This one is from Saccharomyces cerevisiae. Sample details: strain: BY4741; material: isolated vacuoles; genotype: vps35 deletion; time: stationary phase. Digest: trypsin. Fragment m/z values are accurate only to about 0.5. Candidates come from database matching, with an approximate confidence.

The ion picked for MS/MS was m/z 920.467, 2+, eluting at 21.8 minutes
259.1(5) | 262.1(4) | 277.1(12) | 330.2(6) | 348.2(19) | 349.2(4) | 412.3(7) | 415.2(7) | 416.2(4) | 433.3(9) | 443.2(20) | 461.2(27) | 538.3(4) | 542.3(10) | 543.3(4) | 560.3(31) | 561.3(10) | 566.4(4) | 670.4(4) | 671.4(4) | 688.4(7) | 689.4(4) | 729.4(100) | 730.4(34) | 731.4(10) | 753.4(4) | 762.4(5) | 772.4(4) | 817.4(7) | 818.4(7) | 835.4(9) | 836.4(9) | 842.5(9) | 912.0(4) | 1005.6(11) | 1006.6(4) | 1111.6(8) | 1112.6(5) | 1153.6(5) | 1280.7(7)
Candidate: EM(+15.99)ALVQFYIPQEISR (very strong)
Molecular formula: C83H130N20O25S
Monoisotopic mass: 1838.9237 Da
Matched intensity: 80%
Bonds covered: 9 of 14
Neutral mass: 1838.919 Da
Stretches of unproven order: E1-M2, P10-I13, S14-R15
Peaks accounted for: b2-18 (259.1) | y2 (262.1) | b2 (277.1) | b3-18 (330.2) | b3 (348.2) | a4 (433.3) | b4-18 (443.2) | b4 (461.2) | b5-18 (542.3) | b5 (560.3) | b5+i (561.3) | b6-18 (670.4) | b6-17 (671.4) | b6 (688.4) | y6 (729.4) | y6+i (730.4) | b7-18 (817.4) | b7 (835.4) | y7 (842.5) | y8 (1005.6) | y8+i (1006.6) | b9 (1111.6) | b9+i (1112.6) | y10 (1280.7)